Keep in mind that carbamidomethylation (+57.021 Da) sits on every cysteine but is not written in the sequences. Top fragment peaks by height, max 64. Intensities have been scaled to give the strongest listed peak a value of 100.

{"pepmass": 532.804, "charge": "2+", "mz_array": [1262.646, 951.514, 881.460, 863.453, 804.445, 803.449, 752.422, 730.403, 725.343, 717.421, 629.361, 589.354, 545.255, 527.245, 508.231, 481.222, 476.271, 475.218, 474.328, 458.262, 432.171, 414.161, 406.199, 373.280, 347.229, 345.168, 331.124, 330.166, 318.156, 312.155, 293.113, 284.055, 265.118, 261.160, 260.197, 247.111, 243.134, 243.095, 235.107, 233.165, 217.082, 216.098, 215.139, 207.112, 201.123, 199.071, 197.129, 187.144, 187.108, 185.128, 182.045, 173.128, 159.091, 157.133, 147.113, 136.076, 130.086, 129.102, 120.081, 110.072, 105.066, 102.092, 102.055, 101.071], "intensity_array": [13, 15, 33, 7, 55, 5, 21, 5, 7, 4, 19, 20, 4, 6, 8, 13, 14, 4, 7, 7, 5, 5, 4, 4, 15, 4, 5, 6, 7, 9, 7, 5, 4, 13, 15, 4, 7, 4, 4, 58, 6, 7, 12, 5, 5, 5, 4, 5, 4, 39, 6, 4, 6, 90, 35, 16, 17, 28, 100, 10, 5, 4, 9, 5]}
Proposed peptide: LFSQDTLLK (99%)
Chemical formula: C49H81N11O15; Explained intensity: 45%; Bond coverage: 7 of 8; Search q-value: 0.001; Organism: Danio rerio
Ions assigned:
y1: 147.113
y2: 260.197
y3: 373.280
y4: 474.328
y5: 589.354
y7: 804.445
y8: 951.514
b2: 261.160
y1-H2O: 129.102
y1-NH3: 130.086
a2: 233.165
DTL-H2O internal: 312.155
DTL internal: 330.166
SQD internal: 331.124
SQDT internal: 432.171
imm(Q): 101.071
imm(F): 120.081

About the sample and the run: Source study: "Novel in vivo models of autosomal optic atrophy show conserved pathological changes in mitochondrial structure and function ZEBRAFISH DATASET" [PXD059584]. This sample is of Danio rerio origin. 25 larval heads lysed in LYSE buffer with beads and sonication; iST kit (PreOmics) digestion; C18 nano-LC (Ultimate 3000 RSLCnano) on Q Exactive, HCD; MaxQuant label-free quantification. The sample: material: larval heads. Peptides were generated by digestion with trypsin. For these measurements the instrument was Q Exactive. Fragment m/z values are singly charged equivalents where a charge could be assigned, and as recorded otherwise.